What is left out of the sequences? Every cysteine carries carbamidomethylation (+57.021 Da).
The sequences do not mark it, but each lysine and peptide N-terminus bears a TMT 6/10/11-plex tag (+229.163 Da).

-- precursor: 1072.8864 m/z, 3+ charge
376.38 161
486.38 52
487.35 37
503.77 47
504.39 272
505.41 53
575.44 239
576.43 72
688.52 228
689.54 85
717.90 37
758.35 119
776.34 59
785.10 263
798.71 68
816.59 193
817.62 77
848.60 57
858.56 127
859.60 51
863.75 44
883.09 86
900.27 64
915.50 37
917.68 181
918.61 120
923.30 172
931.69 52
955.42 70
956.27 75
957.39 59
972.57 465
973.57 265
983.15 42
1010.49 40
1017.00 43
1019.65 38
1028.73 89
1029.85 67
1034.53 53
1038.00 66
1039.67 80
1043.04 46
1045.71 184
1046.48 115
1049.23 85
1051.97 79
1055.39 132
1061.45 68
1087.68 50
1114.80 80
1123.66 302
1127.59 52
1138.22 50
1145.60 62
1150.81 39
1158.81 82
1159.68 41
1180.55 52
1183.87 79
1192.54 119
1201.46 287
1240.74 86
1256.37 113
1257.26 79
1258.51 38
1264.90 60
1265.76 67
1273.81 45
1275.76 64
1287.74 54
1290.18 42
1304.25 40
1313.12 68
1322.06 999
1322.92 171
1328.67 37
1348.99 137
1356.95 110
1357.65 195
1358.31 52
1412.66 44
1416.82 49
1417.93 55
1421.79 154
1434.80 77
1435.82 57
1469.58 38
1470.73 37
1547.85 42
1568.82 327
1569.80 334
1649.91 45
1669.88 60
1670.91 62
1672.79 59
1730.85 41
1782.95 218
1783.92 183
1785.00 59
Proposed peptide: LEQEENPGNDNVTIM(ox)ELQTQLAQK
Estimated confidence: 99%
Not ruled out: -
Modifications: oxidation on M15
Precursor mass error: -0.4 ppm
Intensity explained: 62%
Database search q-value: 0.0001
Protein: Golgin subfamily A member 4 (GOLGA4, Q13439)
Protein positions: 2092-2115
Order not shown by the fragments: L1-E5, P7-N9, N11-V12
Peaks accounted for:
- b21++, 1322.06
- b6, 972.57
- b12 M+1, 1569.80
- b12, 1568.82
- b19++, 1201.46
- y2, 504.39
- b6 M+1, 973.57
- b12++, 785.10
- y3, 575.44
- y4, 688.52
- b14, 1782.95
- b22++, 1357.65
- y5, 816.59
- y7, 1045.71
- b14 M+1, 1783.92
- y6, 917.68
- y1, 376.38
- b5, 858.56
- y6 M+1, 918.61
- b20-H2O++, 1256.37
- y7-NH3, 1028.73
- b9, 1240.74
- b14-H2O++, 883.09
- y4 M+1, 689.54
- y8, 1158.81
- y10, 1434.80
- y5 M+1, 817.62
- y3 M+1, 576.43
- y7-NH3 M+1, 1029.85
- b13 M+1, 1670.91
- b13, 1669.88
- y10 M+1, 1435.82
- y10-NH3, 1417.93
- y9, 1287.74
- y2 M+1, 505.41
- y2-H2O, 486.38
- y14++, 931.69
- b5 M+1, 859.60
- y10-H2O, 1416.82
- y11, 1547.85
- y8 M+1, 1159.68
- b18++, 1150.81

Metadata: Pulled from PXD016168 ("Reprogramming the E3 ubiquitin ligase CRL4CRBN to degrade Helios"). Sample source (organism): Homo sapiens. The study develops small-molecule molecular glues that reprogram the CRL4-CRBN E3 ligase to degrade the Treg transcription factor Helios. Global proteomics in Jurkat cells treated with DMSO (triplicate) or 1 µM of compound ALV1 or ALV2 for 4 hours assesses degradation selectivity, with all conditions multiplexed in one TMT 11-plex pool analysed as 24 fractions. Protein digestion was performed with trypsin. Spectra were recorded on Orbitrap Fusion Lumos using CID fragmentation. Expect fragment mass errors of up to 0.5 m/z.